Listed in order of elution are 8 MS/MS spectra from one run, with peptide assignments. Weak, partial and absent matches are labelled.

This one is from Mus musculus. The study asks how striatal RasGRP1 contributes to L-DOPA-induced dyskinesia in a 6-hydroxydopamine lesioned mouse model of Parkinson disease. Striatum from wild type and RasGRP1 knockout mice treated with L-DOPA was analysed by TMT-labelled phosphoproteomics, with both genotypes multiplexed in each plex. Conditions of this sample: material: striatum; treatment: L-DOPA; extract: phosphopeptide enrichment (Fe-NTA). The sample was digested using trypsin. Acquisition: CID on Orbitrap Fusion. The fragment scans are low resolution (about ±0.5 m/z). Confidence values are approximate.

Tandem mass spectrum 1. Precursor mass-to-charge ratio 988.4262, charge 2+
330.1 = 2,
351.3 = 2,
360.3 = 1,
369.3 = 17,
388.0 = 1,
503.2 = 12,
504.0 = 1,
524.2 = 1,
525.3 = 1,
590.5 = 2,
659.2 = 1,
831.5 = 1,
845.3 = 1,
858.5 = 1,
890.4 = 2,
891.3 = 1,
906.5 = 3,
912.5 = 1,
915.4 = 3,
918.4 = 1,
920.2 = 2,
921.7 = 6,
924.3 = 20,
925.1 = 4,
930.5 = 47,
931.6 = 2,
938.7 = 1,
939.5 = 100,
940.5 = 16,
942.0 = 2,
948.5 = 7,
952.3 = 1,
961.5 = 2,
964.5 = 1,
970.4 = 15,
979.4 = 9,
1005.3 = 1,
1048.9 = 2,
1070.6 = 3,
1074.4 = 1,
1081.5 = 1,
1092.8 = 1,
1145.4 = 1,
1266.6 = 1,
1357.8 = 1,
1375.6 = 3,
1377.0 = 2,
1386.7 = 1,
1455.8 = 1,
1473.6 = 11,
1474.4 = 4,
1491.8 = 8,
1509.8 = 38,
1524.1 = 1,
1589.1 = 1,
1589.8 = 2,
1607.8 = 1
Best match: [TMT6plex]-ASDSGPSSSSSSSSS[Phospho]PPR [highly likely] / [TMT6plex]-ASDSGPSSSSSSSS[Phospho]SPPR [less likely]
Same sequence; the site is what is uncertain.
Calculated monoisotopic mass: 1974.8371 Da
Annotation (top candidate): y3 369.3 | b3 503.2 | parent-H3PO4^2 939.5 | parent-H2O^2 979.4 | y15-H3PO4 1375.6 | y15 1473.6 | y15 M+1 1474.4 | b15-H3PO4 1509.8

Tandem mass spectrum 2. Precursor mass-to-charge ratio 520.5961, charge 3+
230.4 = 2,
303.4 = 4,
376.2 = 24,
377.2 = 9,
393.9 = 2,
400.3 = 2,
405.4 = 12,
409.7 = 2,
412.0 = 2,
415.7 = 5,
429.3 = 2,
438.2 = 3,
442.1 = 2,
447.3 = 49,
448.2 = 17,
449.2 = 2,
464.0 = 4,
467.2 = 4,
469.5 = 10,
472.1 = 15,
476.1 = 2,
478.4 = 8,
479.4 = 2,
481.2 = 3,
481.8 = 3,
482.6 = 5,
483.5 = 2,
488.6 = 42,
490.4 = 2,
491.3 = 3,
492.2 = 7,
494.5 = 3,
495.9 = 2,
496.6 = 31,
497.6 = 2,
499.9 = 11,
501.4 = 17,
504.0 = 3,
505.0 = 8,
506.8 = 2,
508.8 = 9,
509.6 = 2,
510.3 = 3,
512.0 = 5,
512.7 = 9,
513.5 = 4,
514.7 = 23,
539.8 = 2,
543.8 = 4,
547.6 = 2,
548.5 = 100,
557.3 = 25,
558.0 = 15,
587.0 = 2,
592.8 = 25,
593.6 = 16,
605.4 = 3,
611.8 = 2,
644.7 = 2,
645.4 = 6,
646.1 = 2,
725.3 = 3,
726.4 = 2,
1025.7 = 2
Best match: [TMT6plex]-AGSAET[Phospho]ESAAK[TMT6plex] [more likely than not] / [TMT6plex]-AGS[Phospho]AETESAAK[TMT6plex] [less likely] / [TMT6plex]-AGSAETES[Phospho]AAK[TMT6plex] [less likely]
Same sequence; the site is what is uncertain.
Annotation (top candidate): y4^2 303.4 | y1 376.2 | y2 447.3 | y2 M+1 448.2 | b7-H2O^2 469.5 | b7^2 478.4 | y3-NH3 501.4 | b8-H2O^2 512.7 | parent-H2O^3 514.7 | b10-H3PO4^2 543.8 | b9-H2O^2 548.5 | b9^2 557.3 | y8^2 558.0 | b10^2 or y9-H2O^2 592.8 | y4 605.4 | b5 645.4

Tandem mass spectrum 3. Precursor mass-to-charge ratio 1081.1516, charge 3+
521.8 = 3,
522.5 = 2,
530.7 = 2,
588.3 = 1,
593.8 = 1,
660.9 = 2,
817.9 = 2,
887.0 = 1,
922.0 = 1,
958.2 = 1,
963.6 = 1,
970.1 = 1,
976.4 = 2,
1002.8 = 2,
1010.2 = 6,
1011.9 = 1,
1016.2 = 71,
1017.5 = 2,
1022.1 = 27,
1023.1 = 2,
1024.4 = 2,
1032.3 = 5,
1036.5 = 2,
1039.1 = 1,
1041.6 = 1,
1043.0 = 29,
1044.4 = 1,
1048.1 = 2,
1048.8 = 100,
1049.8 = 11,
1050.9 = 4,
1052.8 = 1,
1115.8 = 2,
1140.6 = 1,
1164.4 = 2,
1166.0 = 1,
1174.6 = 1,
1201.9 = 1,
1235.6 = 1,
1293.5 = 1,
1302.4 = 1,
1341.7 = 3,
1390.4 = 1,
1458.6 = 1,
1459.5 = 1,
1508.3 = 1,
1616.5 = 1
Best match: [TMT6plex]-EK[TMT6plex]AEEEGGS[Phospho]EEEGSDRS[Phospho]PQESK[TMT6plex] [about even] / [TMT6plex]-EK[TMT6plex]AEEEGGSEEEGS[Phospho]DRS[Phospho]PQESK[TMT6plex] [less likely] / [TMT6plex]-EK[TMT6plex]AEEEGGS[Phospho]EEEGS[Phospho]DRSPQESK[TMT6plex] [less likely]
Same sequence; the site is what is uncertain.
Annotation (top candidate): y7-H3PO4^2 521.8 | a5 1017.5 | parent-H3PO4^3 1048.8 | b17-H3PO4^2 1164.4

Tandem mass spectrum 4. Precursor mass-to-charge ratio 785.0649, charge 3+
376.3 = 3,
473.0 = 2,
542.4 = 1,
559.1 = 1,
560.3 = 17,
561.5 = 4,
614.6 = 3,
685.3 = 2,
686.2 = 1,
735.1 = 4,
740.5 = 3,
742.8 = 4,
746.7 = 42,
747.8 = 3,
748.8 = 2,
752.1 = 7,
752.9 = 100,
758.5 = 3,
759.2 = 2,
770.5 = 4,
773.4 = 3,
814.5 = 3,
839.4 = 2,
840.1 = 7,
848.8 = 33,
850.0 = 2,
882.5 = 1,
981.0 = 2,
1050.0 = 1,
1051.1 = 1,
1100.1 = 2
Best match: [TMT6plex]-GEATAERPGEAAVASS[Phospho]PSK[TMT6plex] [highly likely] / [TMT6plex]-GEATAERPGEAAVAS[Phospho]SPSK[TMT6plex] [less likely]
Same sequence; the site is what is uncertain.
Calculated monoisotopic mass: 2352.1728 Da
Annotation (top candidate): y1 376.3 | y3 560.3 | y3 M+1 561.5 | b10^2 614.6 | b12^2 685.3 | parent-H3PO4^3 752.9 | y5 814.5 | b16-H3PO4^2 848.8

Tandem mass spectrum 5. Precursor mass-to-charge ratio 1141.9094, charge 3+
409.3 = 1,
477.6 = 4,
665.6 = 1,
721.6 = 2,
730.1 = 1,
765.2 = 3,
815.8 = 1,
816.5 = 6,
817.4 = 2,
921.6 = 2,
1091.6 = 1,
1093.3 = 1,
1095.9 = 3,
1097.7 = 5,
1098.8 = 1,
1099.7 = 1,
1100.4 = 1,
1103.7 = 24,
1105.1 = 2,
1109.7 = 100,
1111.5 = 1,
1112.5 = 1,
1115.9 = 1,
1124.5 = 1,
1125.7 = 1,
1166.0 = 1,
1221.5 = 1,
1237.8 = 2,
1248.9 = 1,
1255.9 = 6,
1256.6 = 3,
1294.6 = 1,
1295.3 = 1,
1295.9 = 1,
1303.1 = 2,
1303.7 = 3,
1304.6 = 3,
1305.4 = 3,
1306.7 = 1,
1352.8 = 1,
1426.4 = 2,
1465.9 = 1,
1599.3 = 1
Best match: [TMT6plex]-K[TMT6plex]NDGVK[TMT6plex]ESS[Phospho]ESTNTTIEDEDTK[TMT6plex] [less likely] / [TMT6plex]-K[TMT6plex]NDGVK[TMT6plex]ES[Phospho]SESTNTTIEDEDTK[TMT6plex] [less likely] / [TMT6plex]-K[TMT6plex]NDGVK[TMT6plex]ESSESTNTT[Phospho]IEDEDTK[TMT6plex] [less likely] / [TMT6plex]-K[TMT6plex]NDGVK[TMT6plex]ESSES[Phospho]TNTTIEDEDTK[TMT6plex] [less likely]
Same sequence; the site is what is uncertain.
Annotation (top candidate): y2 477.6 | b3 816.5 | b3 M+1 817.4 | parent-H3PO4^3 1109.7 | y19-H3PO4^2 1255.9 | b18-H3PO4^2 1303.7 | y19^2 1304.6

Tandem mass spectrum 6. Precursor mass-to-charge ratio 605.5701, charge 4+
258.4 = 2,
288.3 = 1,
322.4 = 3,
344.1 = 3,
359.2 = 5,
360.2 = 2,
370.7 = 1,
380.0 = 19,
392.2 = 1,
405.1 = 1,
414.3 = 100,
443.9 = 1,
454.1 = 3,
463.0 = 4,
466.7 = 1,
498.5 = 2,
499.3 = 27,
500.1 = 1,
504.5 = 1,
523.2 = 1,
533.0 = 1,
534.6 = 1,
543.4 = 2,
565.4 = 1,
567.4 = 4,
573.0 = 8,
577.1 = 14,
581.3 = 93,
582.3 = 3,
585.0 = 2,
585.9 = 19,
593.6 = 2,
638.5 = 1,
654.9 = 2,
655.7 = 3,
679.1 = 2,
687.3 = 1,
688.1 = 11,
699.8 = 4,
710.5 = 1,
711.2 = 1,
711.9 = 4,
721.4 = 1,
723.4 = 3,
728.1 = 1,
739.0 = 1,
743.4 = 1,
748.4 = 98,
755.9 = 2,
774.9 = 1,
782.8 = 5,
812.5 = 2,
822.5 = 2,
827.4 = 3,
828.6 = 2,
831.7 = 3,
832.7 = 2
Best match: [TMT6plex]-REQDS[Phospho]PPMK[TMT6plex]PGALDAIR [almost certain]
Calculated monoisotopic mass: 2418.2496 Da
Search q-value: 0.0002
Annotation: b3^2 322.4 | y3 359.2 | b4^2 380.0 | b5-H3PO4^2 414.3 | y12^3 499.3 | b8-H3PO4^2 or y9-NH3^2 577.1 | parent-H3PO4^4 581.3 | b14^3 688.1 | y12^2 748.4 | y13-H2O^2 822.5 | b5-H3PO4 827.4 | y13^2 831.7

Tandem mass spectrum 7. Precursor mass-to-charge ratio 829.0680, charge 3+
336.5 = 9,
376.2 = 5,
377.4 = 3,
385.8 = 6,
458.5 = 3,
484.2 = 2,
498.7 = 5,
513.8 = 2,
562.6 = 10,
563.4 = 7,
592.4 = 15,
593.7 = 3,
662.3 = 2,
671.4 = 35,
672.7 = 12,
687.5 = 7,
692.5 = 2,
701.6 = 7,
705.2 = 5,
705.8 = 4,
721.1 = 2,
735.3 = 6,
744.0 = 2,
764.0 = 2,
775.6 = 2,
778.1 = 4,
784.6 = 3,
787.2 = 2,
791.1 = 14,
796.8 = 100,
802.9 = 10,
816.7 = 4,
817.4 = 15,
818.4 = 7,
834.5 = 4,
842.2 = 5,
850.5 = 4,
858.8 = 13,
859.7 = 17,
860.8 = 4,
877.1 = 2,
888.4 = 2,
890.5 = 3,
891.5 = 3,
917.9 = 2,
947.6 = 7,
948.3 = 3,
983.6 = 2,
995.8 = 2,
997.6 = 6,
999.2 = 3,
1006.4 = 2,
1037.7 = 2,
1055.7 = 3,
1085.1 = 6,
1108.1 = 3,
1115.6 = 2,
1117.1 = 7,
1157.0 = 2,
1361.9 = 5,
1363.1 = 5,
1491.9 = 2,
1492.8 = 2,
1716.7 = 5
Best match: [TMT6plex]-TTRT[Phospho]PEEGGYSYEISEK[TMT6plex] [more likely than not] / [TMT6plex]-T[Phospho]TRTPEEGGYSYEISEK[TMT6plex] [less likely] / [TMT6plex]-TT[Phospho]RTPEEGGYSYEISEK[TMT6plex] [less likely]
Same sequence; the site is what is uncertain.
Annotation (top candidate): b4-H3PO4^2 336.5 | y1 376.2 | b7-H3PO4^2 513.8 | b7^2 562.6 | y3 592.4 | b4-H3PO4 671.4 | y4-H2O 687.5 | parent-H3PO4^3 796.8 | b12-H2O^2 or y5-NH3 817.4 | y5 834.5 | b13-H3PO4^2 842.2 | y13^2 858.8 | b14^2 947.6 | y6 997.6 | b16-H3PO4^2 1006.4 | b16^2 1055.7 | y10 1361.9 | y13 1716.7

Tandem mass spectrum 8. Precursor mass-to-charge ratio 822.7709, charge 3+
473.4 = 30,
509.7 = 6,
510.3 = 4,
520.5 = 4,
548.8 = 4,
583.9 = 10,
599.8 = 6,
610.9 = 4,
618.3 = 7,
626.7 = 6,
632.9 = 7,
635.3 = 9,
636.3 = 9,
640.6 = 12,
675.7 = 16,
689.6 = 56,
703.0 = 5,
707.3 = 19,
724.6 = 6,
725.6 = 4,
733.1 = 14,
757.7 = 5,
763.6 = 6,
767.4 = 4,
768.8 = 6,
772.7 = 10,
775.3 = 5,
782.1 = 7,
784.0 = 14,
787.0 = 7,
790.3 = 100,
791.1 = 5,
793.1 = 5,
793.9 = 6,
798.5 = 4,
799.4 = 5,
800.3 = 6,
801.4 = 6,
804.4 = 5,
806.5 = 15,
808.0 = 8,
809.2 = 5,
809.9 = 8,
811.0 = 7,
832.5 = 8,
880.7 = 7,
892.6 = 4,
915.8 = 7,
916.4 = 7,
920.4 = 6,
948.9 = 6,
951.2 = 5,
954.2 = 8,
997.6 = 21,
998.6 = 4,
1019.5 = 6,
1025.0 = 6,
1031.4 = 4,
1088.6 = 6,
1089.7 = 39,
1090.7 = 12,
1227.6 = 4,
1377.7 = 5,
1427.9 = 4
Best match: [TMT6plex]-RYS[Phospho]DHAGPAIPSVVAYPK[TMT6plex] [more likely than not] / [TMT6plex]-RY[Phospho]SDHAGPAIPSVVAYPK[TMT6plex] [less likely]
Same sequence; the site is what is uncertain.
Annotation (top candidate): y2 473.4 | b9-H3PO4^2 583.9 | b10-H3PO4^2 640.6 | b10^2 689.6 | y4 707.3 | b13-H3PO4^2 782.1 | parent-H3PO4^3 790.3 | y5 806.5 | b16^2 997.6 | y8 1089.7 | y8 M+1 1090.7 | b10 1377.7 | y12 1427.9